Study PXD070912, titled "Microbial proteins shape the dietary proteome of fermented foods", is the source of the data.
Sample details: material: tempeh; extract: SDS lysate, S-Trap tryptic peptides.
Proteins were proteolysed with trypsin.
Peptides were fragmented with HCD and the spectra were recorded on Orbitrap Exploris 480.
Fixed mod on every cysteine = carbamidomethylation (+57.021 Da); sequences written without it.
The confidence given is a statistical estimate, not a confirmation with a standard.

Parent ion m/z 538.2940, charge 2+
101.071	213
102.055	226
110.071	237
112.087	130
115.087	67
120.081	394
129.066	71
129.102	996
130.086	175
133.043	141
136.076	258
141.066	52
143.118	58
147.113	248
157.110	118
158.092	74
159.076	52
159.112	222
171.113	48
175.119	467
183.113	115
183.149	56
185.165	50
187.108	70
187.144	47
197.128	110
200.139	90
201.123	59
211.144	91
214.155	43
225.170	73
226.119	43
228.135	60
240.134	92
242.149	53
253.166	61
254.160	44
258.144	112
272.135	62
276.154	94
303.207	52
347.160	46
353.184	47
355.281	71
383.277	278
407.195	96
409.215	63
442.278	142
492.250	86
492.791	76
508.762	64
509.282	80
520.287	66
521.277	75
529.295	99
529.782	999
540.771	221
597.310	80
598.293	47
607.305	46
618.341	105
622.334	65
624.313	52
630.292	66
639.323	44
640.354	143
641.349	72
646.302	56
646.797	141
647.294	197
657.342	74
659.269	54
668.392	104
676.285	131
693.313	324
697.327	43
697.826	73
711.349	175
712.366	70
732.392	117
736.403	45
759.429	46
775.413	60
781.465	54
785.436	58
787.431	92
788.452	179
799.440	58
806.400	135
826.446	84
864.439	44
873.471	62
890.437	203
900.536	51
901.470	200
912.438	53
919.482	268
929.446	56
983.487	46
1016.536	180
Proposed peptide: RLIPCFNR
Probability: 0.99
Lower-ranked matches: n/a
PTMs: only the fixed ones; Formula: C47H78N16O11S; Backbone bonds with an ion: 6 of 7; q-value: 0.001; Residues the ladder does not order: P4-C5
Peaks accounted for: 112.09 = immonium R-NH3, 120.08 = immonium F, 133.04 = immonium C(cam), 157.11 = y1-H2O, 158.09 = y1-NH3, 175.12 = y1, 253.17 = b2-NH3, 272.14 = y2-NH3, 347.16 = y5(2+), 355.28 = a3, 383.28 = b3, 529.78 = precursor-NH3(2+), 640.35 = b5, 676.29 = y5-NH3, 693.31 = y5, 759.43 = a6, 787.43 = b6, 806.40 = y6, 873.47 = a7, 901.47 = b7, 919.48 = y7